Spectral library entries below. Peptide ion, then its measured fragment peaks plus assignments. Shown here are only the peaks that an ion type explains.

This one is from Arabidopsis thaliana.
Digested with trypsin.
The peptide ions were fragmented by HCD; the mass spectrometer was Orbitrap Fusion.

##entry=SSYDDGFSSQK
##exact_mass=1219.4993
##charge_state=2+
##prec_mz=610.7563
| Ion m/z | rel_int | Annotation |
| ---: | ---: | ---: |
| 1046.4429 | 296 | y9 |
| 883.3806 | 699 | y8 |
| 865.3698 | 75 | y8-18 |
| 768.3530 | 475 | y7 |
| 653.3271 | 375 | y6 |
| 596.3107 | 65 | y5 |
| 523.7222 | 67 | y9^2 |
| 449.2349 | 276 | y4 |
| 362.2044 | 173 | y3 |
| 320.1243 | 157 | b3-18 |
| 279.0977 | 127 | internal-YD |
| 275.1716 | 95 | y2 |
| 251.1030 | 98 | internal-SY |
| 223.1073 | 135 | internal-SY-28 |
| 175.0706 | 184 | b2 |
| 147.1125 | 114 | y1 |
| 147.0759 | 296 | a2 |
| 136.0754 | 999 | Imm-Y |
| 130.0861 | 57 | y1-17 |
| 129.1019 | 71 | y1-18 |
Conf.: 99%

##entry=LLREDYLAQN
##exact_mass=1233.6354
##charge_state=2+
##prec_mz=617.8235
| Ion m/z | rel_int | Annotation |
| ---: | ---: | ---: |
| 974.5327 | 584 | b8 |
| 946.5350 | 238 | a8 |
| 903.4971 | 860 | b7 |
| 875.4974 | 267 | a7 |
| 790.4115 | 923 | b6 |
| 627.3474 | 843 | b5 |
| 383.2770 | 114 | b3 |
| 332.1553 | 134 | y3 |
| 315.1309 | 311 | y3-17 |
| 261.1200 | 567 | y2 |
| 244.0926 | 856 | y2-17 |
| 243.1087 | 999 | y2-18 |
| 136.0755 | 294 | Imm-Y |
| 133.0604 | 982 | y1 |
| 101.0706 | 380 | Imm-Q |
| 86.0961 | 469 | Imm-L/I |
Conf.: 99%

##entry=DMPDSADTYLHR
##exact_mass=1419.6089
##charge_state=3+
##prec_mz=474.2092
| Ion m/z | rel_int | Annotation |
| ---: | ---: | ---: |
| 1077.5057 | 320 | y9 |
| 962.4769 | 415 | y8 |
| 875.4421 | 168 | y7 |
| 804.4075 | 371 | y6 |
| 689.3767 | 505 | y5 |
| 588.3207 | 258 | y4 |
| 486.1867 | 229 | internal-PDSAD |
| 425.2644 | 435 | y3 |
| 312.1792 | 357 | y2 |
| 300.1205 | 194 | internal-PDS |
| 219.0802 | 999 | a2 |
| 175.1190 | 408 | y1 |
| 136.0755 | 466 | Imm-Y |
| 110.0710 | 361 | Imm-H |
Conf.: 99%